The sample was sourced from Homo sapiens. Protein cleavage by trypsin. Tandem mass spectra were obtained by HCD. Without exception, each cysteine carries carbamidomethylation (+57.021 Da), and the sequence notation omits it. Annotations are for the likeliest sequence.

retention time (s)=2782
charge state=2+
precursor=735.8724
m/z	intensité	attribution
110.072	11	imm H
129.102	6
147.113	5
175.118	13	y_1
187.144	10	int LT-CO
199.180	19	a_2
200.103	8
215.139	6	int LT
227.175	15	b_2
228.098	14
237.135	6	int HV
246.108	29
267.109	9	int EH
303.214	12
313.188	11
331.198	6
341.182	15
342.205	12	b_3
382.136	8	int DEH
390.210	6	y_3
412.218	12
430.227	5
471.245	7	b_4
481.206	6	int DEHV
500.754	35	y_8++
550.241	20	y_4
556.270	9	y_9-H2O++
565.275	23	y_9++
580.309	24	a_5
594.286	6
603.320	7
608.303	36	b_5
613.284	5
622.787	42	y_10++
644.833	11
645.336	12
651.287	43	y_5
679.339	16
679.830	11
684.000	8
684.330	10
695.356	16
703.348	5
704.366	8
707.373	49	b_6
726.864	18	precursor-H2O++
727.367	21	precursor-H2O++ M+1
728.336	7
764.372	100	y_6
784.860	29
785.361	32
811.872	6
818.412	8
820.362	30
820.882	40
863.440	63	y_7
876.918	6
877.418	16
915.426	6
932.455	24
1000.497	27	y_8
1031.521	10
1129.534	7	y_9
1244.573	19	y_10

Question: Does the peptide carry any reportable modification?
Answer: None to report.

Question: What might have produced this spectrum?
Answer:
* LLDEHVLTCTNR (prob. 99%)